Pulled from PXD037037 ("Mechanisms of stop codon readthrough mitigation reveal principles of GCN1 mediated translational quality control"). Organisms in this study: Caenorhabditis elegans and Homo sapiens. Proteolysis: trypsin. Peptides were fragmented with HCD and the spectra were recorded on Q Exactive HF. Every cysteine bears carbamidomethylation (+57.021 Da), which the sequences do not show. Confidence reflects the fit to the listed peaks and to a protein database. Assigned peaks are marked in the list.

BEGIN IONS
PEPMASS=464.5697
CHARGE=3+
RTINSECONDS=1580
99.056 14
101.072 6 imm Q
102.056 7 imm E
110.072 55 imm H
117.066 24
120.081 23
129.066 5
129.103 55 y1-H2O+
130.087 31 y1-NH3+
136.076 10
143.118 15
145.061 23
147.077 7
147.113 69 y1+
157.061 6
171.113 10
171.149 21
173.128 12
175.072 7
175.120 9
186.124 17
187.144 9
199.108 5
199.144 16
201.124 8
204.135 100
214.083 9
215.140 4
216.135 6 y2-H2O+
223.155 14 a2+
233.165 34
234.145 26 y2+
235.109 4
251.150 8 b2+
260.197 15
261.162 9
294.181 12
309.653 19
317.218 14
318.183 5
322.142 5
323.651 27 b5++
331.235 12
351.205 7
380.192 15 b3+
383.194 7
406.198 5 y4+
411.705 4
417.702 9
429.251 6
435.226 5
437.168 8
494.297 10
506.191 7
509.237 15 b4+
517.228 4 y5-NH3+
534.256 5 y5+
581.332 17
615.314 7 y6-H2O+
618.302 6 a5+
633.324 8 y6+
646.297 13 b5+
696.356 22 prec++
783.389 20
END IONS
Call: HIEEHLVQGDSK (prob. 0.99)
Formula: C59H94N18O21
Theoretical neutral mass: 1390.6841 Da
Precursor error: +2.3 ppm
Share of listed intensity explained: 41%
Taxon: Caenorhabditis elegans